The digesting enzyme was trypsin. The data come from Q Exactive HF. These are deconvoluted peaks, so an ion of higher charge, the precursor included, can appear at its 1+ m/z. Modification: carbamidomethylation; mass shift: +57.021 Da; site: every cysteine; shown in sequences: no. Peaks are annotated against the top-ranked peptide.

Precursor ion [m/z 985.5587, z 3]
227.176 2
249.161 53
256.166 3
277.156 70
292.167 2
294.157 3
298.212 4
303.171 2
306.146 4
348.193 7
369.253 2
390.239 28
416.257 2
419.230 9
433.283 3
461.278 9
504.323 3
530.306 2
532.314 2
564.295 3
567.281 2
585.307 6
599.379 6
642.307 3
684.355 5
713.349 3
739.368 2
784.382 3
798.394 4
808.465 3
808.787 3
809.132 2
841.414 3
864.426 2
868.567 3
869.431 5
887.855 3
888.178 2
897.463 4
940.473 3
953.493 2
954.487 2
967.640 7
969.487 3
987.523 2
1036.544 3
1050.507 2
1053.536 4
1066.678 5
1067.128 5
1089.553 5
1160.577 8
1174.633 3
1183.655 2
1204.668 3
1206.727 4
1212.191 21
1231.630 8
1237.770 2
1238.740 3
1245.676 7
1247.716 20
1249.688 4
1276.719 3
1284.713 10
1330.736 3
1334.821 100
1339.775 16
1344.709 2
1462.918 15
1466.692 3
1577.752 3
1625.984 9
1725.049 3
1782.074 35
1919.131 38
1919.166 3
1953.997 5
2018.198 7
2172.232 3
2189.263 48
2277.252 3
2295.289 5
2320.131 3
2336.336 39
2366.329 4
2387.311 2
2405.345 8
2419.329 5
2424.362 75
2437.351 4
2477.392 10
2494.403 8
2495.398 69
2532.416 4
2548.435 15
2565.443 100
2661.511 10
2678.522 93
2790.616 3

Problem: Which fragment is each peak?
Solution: y5 599.38, y7 868.57, y8 967.64, y11 1237.77, y12 1334.82, y13 1462.92, y14 1625.98, y15 1725.05, y16 1782.07, y17 1919.13, y18 2018.20, y20 2189.26, y21 2336.34, y22^2 1212.19, y23 2494.40, y23^2 1247.72, y24 2565.44, y25 2678.52, y25^2 1339.78, b2 277.16, b3 390.24, b4 461.28, b5 532.31, b10 1036.54, y20-17 2172.23, y22-18 2405.35, y23-17 2477.39, y24-17 2548.44, y25-17 2661.51, a2 249.16, a4 433.28, a5 504.32, internal LL 227.18, internal LAA 256.17, internal YK 292.17, internal VHG 294.16, internal LLA 298.21, internal ASF 306.15, internal LLAA 369.25

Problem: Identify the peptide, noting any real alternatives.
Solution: {"YLLAASFGNVHGVYKPGNVVLRPELLK": "99%"}

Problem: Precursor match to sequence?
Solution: With a calculated m/z of 985.5587, the error comes to 0.0 ppm.